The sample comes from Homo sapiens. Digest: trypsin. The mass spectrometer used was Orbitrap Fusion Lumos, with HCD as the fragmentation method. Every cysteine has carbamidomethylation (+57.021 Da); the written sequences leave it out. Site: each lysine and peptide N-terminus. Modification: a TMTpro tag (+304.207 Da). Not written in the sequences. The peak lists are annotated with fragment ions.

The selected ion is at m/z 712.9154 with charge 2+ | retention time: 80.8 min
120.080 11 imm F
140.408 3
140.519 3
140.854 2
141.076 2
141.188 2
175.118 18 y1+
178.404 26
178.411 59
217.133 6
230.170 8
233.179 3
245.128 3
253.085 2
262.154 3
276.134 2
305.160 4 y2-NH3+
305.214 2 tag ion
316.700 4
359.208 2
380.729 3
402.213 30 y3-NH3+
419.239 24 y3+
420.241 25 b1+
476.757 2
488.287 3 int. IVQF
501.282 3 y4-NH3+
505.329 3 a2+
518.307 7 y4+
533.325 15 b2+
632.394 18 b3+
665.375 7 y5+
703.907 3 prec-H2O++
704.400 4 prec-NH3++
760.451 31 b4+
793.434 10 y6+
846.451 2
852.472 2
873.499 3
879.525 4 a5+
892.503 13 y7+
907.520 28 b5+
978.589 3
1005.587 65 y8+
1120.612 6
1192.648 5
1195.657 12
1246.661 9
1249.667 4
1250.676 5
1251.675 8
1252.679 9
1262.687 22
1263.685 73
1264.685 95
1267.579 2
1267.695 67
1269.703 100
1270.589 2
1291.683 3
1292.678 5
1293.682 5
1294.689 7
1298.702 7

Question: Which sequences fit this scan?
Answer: DIVQFVPFR (very high, 99%)

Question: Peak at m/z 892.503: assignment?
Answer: Ion: y7+. m/z: 892.503. Corresponds to the last 7 residues (VQFVPFR), charge 1+.

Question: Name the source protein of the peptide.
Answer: Copine-3 (CPNE3, O75131), residues 485 to 493 (other genes whose proteins hold it: 7).

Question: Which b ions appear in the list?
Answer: b1, b2, b3, b4 and b5.

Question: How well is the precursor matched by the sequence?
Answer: +1.0 ppm, based on a calculated m/z of 712.9147.